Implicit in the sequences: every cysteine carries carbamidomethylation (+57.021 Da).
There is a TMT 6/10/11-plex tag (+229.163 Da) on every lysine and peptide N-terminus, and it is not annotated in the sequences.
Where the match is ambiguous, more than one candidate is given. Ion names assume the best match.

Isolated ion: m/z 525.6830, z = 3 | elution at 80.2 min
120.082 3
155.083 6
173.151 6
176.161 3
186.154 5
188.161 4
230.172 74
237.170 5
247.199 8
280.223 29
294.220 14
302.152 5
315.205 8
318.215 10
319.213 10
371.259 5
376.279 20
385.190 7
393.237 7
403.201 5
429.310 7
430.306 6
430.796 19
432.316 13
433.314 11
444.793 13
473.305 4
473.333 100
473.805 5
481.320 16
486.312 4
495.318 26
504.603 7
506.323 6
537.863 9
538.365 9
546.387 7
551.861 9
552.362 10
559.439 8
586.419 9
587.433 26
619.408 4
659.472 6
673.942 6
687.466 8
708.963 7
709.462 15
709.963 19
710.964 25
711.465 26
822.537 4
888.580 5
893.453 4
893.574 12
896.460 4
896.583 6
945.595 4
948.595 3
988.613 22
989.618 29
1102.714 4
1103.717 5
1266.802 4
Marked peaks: immonium F 120.082, intact tag 230.172, y2²⁺ 237.170, b1²⁺ 294.220, internal PGF 302.152, b3²⁺ 371.259, y1 376.279, internal PGFT 403.201, b4²⁺ 444.793, y2 473.333, b5-H2O²⁺ 486.312, b5²⁺ 495.318, b6²⁺ 551.861, b6²⁺ M+1 552.362, a1 559.439, y3 586.419, b1 587.433, y4 687.466, b4 888.580, y7 988.613, b6 1102.714, b6 M+1 1103.717
Proposed peptide: KPGFTLPK
Estimated probability: 99%
Next best: -
Chemical formula: C67[13C]12H130N13[15N]3O16; Calculated monoisotopic mass: 1574.0164 Da; Mass error: +6.8 ppm; Intensity explained: 49%; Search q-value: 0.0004; Species: Desulfitobacterium hafniense; Measured neutral mass: 1574.027 Da; Order not fixed by the main ion series: P2-G3

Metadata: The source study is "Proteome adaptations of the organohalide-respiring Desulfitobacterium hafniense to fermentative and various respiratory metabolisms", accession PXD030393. Taxon: Desulfitobacterium hafniense DCB-2. Recorded for this sample: strain: DCB-2; material: cells; extract: OFF-Gel peptide fraction; fraction: 12. Proteins were proteolysed with trypsin. Fragmentation was carried out by HCD, with Orbitrap Fusion Lumos as the instrument.